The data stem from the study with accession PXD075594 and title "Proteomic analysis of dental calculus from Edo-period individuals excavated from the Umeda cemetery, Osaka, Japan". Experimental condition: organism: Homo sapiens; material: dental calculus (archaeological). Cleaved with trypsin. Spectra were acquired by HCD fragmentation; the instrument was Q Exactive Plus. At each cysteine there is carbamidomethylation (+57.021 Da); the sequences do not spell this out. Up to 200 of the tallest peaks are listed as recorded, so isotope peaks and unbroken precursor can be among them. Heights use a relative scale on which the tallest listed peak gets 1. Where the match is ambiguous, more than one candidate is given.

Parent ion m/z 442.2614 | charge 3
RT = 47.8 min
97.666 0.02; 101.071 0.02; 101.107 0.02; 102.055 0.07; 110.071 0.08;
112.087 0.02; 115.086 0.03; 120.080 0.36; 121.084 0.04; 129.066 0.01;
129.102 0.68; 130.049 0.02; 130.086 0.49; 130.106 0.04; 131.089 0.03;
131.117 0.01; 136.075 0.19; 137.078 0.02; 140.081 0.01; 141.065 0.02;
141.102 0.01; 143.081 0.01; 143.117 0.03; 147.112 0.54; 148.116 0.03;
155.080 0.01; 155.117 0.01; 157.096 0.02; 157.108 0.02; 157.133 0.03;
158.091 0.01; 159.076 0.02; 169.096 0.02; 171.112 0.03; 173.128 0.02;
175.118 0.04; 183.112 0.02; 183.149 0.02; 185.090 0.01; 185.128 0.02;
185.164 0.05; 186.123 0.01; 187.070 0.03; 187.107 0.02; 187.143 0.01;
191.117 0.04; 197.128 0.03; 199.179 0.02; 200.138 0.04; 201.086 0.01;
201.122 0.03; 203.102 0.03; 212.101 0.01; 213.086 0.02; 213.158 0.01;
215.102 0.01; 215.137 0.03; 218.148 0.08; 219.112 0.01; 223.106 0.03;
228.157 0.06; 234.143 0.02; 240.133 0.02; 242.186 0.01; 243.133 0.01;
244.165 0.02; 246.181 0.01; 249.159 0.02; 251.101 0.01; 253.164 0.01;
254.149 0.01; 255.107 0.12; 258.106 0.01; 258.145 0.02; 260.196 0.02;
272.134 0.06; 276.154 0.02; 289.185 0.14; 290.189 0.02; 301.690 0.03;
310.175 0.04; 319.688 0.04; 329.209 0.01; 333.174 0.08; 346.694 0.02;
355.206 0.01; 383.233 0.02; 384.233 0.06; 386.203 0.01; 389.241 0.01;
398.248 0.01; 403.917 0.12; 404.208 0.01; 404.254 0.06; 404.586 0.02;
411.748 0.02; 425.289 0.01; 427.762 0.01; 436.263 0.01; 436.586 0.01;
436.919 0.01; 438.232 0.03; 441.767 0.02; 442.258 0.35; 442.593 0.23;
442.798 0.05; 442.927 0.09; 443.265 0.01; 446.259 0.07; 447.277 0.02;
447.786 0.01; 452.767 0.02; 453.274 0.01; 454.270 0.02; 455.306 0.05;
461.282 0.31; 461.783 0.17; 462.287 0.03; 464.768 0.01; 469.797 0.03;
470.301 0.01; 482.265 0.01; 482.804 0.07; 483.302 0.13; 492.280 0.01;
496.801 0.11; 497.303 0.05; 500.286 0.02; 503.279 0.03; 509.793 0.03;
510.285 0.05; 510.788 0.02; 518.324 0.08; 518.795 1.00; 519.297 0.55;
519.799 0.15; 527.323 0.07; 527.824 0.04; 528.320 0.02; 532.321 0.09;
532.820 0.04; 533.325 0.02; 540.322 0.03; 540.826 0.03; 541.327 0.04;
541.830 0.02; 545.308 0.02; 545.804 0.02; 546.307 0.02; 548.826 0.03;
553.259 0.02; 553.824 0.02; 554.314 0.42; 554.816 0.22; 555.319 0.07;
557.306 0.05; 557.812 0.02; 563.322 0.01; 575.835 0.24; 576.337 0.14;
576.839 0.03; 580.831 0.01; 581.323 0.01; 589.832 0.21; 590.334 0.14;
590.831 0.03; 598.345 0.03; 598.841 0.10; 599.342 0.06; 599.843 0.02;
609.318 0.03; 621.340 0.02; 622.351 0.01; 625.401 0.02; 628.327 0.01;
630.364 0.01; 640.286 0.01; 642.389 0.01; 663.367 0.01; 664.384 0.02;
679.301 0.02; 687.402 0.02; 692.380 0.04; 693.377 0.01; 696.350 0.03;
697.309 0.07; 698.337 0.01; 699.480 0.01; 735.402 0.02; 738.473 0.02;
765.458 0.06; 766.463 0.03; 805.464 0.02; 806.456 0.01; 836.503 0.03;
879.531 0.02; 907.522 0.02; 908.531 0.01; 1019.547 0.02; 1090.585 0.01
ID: DRPIRALVDAAK, 0.99
Chemical formula: C57H101N19O17; Theoretical neutral mass: 1323.7623 Da; Intensity explained: 63%; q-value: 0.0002; Order taken from the database: P3-I4
Peak identities: [(101.11, "Imm-K"), (112.09, "Imm-R-NH3"), (115.09, "int(AA-CO)"), (129.10, "y1-H2O"), (130.09, "y1-NH3"), (130.11, "y1-H2O+i"), (131.09, "y1-NH3+i"), (143.08, "int(AA)"), (147.11, "y1"), (148.12, "y1+i"), (157.13, "int(AL-CO)"), (159.08, "int(DA-CO)"), (185.13, "int(AL)"), (185.16, "int(LV-CO)"), (187.07, "int(DA)"), (187.11, "int(VD-CO)"), (200.14, "y2-H2O"), (201.12, "y2-NH3"), (213.16, "int(LV)"), (215.10, "int(VD)"), (218.15, "y2"), (255.11, "b2-NH3"), (258.11, "int(DAA)"), (272.13, "b2"), (289.19, "y3"), (290.19, "y3+i"), (319.69, "b5²⁺"), (346.69, "b6-NH3²⁺"), (355.21, "b6²⁺"), (386.20, "y4-H2O"), (403.92, "y11³⁺"), (404.21, "y4"), (404.25, "y11³⁺+i"), (404.59, "y11³⁺+2i"), (411.75, "b7²⁺"), (436.59, "parent-NH3³⁺"), (436.92, "parent-NH3³⁺+i"), (442.26, "parent³⁺"), (442.59, "parent³⁺+i"), (442.93, "parent³⁺+2i"), (443.27, "parent³⁺+3i"), (452.77, "b8-NH3²⁺"), (461.28, "b8²⁺"), (461.78, "b8²⁺+i"), (462.29, "b8²⁺+2i"), (482.27, "b4"), (503.28, "y5"), (509.79, "b9-H2O²⁺"), (510.29, "b9-NH3²⁺"), (510.79, "b9-NH3²⁺+i"), (518.80, "b9²⁺"), (519.30, "b9²⁺+i"), (519.80, "b9²⁺+2i"), (527.32, "y10²⁺"), (527.82, "y10²⁺+i"), (545.31, "b10-H2O²⁺"), (545.80, "b10-NH3²⁺"), (546.31, "b10-NH3²⁺+i"), (554.31, "b10²⁺"), (554.82, "b10²⁺+i"), (555.32, "b10²⁺+2i"), (580.83, "b11-H2O²⁺"), (581.32, "b11-NH3²⁺"), (589.83, "b11²⁺"), (590.33, "b11²⁺+i"), (590.83, "b11²⁺+2i"), (621.34, "b5-NH3"), (687.40, "y7"), (692.38, "b6-NH3"), (693.38, "b6-NH3+i"), (805.46, "b7-NH3"), (1090.59, "b10-NH3")]